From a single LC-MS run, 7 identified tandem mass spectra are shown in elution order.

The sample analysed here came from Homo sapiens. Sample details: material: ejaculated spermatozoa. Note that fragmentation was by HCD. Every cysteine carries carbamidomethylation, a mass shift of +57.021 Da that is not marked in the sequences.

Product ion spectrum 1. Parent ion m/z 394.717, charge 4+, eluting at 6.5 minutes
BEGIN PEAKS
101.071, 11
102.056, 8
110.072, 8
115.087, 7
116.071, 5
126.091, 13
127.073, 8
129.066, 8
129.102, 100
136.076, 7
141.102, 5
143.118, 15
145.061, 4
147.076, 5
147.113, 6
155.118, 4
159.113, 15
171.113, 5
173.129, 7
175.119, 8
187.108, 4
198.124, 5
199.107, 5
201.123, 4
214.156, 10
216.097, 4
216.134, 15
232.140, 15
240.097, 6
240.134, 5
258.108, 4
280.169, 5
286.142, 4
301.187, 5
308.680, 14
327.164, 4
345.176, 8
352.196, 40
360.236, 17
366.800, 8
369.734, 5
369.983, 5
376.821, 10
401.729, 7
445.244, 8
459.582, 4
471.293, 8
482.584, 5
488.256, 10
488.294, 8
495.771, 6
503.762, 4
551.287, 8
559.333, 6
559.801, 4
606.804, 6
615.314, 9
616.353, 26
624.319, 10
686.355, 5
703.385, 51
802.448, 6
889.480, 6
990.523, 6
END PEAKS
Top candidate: LSKEQTSVSGAQKGR
Certainty: almost certain
Ion assignments: 175.119 is y1+ | 232.140 is y2+ | 360.236 is y3+ | 488.294 is y4+ | 559.333 is y5+ | 280.169 is y5++ | 616.353 is y6+ | 308.680 is y6++ | 703.385 is y7+ | 352.196 is y7++ | 802.448 is y8+ | 401.729 is y8++ | 889.480 is y9+ | 445.244 is y9++ | 990.523 is y10+ | 495.771 is y10++ | 559.801 is y11++ | 624.319 is y12++ | 488.256 is y14+++ | 201.123 is b2+ | 686.355 is y7-NH3+ | 551.287 is y11-NH3++ | 615.314 is y12-H2O++ | 173.129 is a2+ | 129.066 is int GA | 145.061 is int SG | 159.113 is int SV-CO | 187.108 is int SV | 198.124 is int SK-H2O | 216.097 is int SGA | 216.134 is int SK | 240.097 is int EQ-H2O | 258.108 is int EQ | 327.164 is int SKE-H2O | 345.176 is int SKE | 101.071 is imm. Q | 102.056 is imm. E

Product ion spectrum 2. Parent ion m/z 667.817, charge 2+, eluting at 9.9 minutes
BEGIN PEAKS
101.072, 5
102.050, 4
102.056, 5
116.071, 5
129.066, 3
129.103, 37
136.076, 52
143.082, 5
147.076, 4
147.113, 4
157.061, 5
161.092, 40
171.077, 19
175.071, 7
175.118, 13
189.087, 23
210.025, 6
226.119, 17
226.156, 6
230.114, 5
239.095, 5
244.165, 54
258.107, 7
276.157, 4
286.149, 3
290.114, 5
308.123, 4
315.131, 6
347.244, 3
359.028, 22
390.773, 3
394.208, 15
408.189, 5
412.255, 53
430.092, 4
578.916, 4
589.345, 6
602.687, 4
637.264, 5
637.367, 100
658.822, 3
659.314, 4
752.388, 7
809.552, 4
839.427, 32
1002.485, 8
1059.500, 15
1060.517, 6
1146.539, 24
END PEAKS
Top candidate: TSSGYSDPQPAPK
Certainty: almost certain
Ion assignments: 147.113 is y1+ | 244.165 is y2+ | 412.255 is y4+ | 637.367 is y6+ | 752.388 is y7+ | 839.427 is y8+ | 1002.485 is y9+ | 1059.500 is y10+ | 1146.539 is y11+ | 189.087 is b2+ | 129.103 is y1-H2O+ | 226.156 is y2-H2O+ | 171.077 is b2-H2O+ | 258.107 is b3-H2O+ | 315.131 is b4-H2O+ | 161.092 is a2+ | 147.076 is int SS-CO | 157.061 is int SS-H2O | 175.071 is int SS | 226.119 is int PQ | 290.114 is int SGY-H2O | 308.123 is int SGY | 394.208 is int PQPA | 101.072 is imm. Q | 136.076 is imm. Y

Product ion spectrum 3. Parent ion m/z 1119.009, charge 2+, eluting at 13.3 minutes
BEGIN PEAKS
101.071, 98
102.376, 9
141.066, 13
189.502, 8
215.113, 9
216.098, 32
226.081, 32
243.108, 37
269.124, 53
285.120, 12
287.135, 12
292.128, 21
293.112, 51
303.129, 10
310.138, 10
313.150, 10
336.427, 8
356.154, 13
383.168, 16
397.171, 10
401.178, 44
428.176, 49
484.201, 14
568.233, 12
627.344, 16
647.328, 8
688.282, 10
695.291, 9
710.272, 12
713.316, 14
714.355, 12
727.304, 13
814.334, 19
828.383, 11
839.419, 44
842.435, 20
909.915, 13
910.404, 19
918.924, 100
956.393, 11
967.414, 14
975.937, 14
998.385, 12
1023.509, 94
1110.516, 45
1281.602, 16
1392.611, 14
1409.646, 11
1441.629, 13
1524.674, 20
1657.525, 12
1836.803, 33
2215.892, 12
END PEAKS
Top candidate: GTQNPSQDQGNSPSGKGISSQY
Certainty: highly likely
Ion assignments: 310.138 is y2+ | 397.171 is y3+ | 484.201 is y4+ | 839.419 is y8+ | 1023.509 is y10+ | 1110.516 is y11+ | 1281.602 is y13+ | 1409.646 is y14+ | 1524.674 is y15+ | 1836.803 is y18+ | 918.924 is y18++ | 975.937 is y19++ | 287.135 is b3+ | 401.178 is b4+ | 713.316 is b7+ | 956.393 is b9+ | 292.128 is y2-H2O+ | 293.112 is y2-NH3+ | 1392.611 is y14-NH3+ | 909.915 is y18-H2O++ | 910.404 is y18-NH3++ | 967.414 is y19-NH3++ | 141.066 is b2-H2O+ | 269.124 is b3-H2O+ | 383.168 is b4-H2O+ | 568.233 is b6-NH3+ | 215.113 is int QN-CO | 216.098 is int SQ | 243.108 is int QN | 285.120 is int SSQ-H2O | 303.129 is int SSQ | 313.150 is int PSQ | 356.154 is int GNSP | 428.176 is int PSQD | 101.071 is imm. Q

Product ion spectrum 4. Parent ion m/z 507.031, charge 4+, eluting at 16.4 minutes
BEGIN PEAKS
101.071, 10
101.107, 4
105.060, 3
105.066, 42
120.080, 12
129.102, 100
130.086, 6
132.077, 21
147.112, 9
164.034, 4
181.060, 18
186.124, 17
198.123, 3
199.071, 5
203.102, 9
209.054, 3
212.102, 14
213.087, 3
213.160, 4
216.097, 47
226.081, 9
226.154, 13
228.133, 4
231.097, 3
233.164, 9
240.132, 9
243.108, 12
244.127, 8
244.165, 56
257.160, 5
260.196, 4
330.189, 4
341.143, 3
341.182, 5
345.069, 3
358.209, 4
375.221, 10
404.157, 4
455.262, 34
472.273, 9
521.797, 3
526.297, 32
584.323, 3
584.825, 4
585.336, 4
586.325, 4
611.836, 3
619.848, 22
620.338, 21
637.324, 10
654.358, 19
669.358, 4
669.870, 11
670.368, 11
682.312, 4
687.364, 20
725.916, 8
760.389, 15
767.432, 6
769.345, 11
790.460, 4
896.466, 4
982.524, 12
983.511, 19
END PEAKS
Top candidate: SQTEKLVAGKSQ[Deamidated]IQAPNPK
Certainty: almost certain
Ion assignments: 147.112 is y1+ | 244.165 is y2+ | 358.209 is y3+ | 455.262 is y4+ | 228.133 is y4++ | 526.297 is y5+ | 654.358 is y6+ | 767.432 is y7+ | 983.511 is y9+ | 620.338 is y12++ | 669.870 is y13++ | 790.460 is y15++ | 216.097 is b2+ | 687.364 is b6+ | 521.797 is b10++ | 129.102 is y1-H2O+ | 130.086 is y1-NH3+ | 226.154 is y2-H2O+ | 341.182 is y3-NH3+ | 637.324 is y6-NH3+ | 199.071 is b2-NH3+ | 669.358 is b6-H2O+ | 186.124 is int GK | 203.102 is int TE-CO | 212.102 is int PN | 213.087 is int TE-H2O | 213.160 is int LV | 231.097 is int TE | 257.160 is int AGK | 472.273 is int TEKL | 101.071 is imm. Q | 101.107 is imm. K | 670.368 is y13++ isotope

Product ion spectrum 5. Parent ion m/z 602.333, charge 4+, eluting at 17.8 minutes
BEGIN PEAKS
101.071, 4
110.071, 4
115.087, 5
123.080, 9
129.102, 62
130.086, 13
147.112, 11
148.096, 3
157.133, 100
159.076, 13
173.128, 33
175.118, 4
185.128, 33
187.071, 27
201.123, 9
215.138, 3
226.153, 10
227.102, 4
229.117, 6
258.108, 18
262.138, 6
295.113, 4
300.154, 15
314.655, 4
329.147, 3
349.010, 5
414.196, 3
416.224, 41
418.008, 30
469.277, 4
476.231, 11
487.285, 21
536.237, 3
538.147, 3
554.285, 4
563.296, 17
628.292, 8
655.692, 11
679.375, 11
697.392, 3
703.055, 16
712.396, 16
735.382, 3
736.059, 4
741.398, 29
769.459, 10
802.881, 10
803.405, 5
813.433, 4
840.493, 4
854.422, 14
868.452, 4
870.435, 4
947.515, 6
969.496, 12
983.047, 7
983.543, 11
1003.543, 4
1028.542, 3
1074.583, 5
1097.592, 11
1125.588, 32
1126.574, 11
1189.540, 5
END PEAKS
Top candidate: ALDAAAGITRNVKPSQTPQPKDK
Certainty: almost certain
Ion assignments: 147.112 is y1+ | 262.138 is y2+ | 487.285 is y4+ | 712.396 is y6+ | 813.433 is y7+ | 1028.542 is y9+ | 1125.588 is y10+ | 563.296 is y10++ | 947.515 is y17++ | 983.047 is y18++ | 655.692 is y18+++ | 679.375 is y19+++ | 703.055 is y20+++ | 741.398 is y21+++ | 185.128 is b2+ | 300.154 is b3+ | 129.102 is y1-H2O+ | 130.086 is y1-NH3+ | 469.277 is y4-H2O+ | 554.285 is y10-H2O++ | 157.133 is a2+ | 159.076 is int DA-CO | 187.071 is int DA | 201.123 is int LD-CO | 215.138 is int IT | 226.153 is int KP | 229.117 is int LD | 258.108 is int DAA | 329.147 is int DAAA | 414.196 is int PSQT | 101.071 is imm. Q | 983.543 is y18++ isotope

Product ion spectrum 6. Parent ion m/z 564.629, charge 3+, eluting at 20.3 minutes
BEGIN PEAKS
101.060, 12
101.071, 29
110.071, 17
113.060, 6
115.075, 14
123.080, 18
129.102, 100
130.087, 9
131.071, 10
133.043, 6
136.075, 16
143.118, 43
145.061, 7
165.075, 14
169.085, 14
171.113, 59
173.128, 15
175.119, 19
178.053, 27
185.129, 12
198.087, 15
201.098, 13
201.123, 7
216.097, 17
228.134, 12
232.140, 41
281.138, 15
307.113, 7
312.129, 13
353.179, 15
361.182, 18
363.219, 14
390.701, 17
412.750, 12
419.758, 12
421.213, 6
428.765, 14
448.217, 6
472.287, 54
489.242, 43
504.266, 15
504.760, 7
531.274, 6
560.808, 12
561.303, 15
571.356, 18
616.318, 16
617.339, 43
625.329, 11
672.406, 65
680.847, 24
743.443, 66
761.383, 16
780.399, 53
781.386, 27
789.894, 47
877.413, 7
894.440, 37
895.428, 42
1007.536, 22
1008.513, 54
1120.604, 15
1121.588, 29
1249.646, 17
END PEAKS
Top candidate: LGGSQQLLN[Deamidated]YKQEGR
Certainty: highly likely
Runners-up: LGGSQQ[Deamidated]LLNYKQEGR (less likely)
Localization is not certain.
Ion assignments, taking the likeliest candidate: 175.119 is y1+ | 232.140 is y2+ | 361.182 is y3+ | 489.242 is y4+ | 617.339 is y5+ | 780.399 is y6+ | 390.701 is y6++ | 895.428 is y7+ | 448.217 is y7++ | 1008.513 is y8+ | 504.760 is y8++ | 1121.588 is y9+ | 561.303 is y9++ | 1249.646 is y10+ | 625.329 is y10++ | 761.383 is y13++ | 789.894 is y14++ | 171.113 is b2+ | 228.134 is b3+ | 877.413 is y7-H2O+ | 616.318 is y10-H2O++ | 680.847 is y11-NH3++ | 781.386 is y14-NH3++ | 143.118 is a2+ | 145.061 is int GS | 198.087 is int SQ-H2O | 216.097 is int SQ | 101.071 is imm. Q | 136.075 is imm. Y

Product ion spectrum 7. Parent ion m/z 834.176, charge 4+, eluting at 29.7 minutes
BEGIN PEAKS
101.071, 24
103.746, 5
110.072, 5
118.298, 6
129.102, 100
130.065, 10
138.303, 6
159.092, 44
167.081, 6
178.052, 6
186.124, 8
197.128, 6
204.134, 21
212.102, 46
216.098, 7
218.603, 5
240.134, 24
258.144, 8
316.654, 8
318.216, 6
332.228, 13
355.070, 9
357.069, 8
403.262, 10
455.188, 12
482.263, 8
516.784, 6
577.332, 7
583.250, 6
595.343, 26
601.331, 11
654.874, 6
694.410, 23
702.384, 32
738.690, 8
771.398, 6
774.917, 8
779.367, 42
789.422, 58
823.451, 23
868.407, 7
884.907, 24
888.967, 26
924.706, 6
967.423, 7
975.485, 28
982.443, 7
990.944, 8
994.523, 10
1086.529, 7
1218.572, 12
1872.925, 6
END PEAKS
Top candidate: [Gln->pyro-Glu]-QIEKLVEGKSQIQTPNPNQDQWSGQNAKGK
Certainty: highly likely
Ion assignments: 204.134 is y2+ | 332.228 is y3+ | 403.262 is y4+ | 702.384 is y7+ | 789.422 is y8+ | 975.485 is y9+ | 1218.572 is y11+ | 779.367 is y14++ | 884.907 is y16++ | 482.263 is b4+ | 595.343 is b5+ | 694.410 is b6+ | 823.451 is b7+ | 888.967 is b16++ | 994.523 is b18++ | 129.102 is y1-H2O+ | 186.124 is y2-H2O+ | 771.398 is y8-H2O+ | 1086.529 is y10-NH3+ | 990.944 is y18-NH3++ | 577.332 is b5-H2O+ | 774.917 is b14-NH3++ | 197.128 is a2+ | 212.102 is int PN | 216.098 is int SQ | 240.134 is int EK-H2O | 258.144 is int EK | 455.188 is int PNQD | 101.071 is imm. Q | 159.092 is imm. W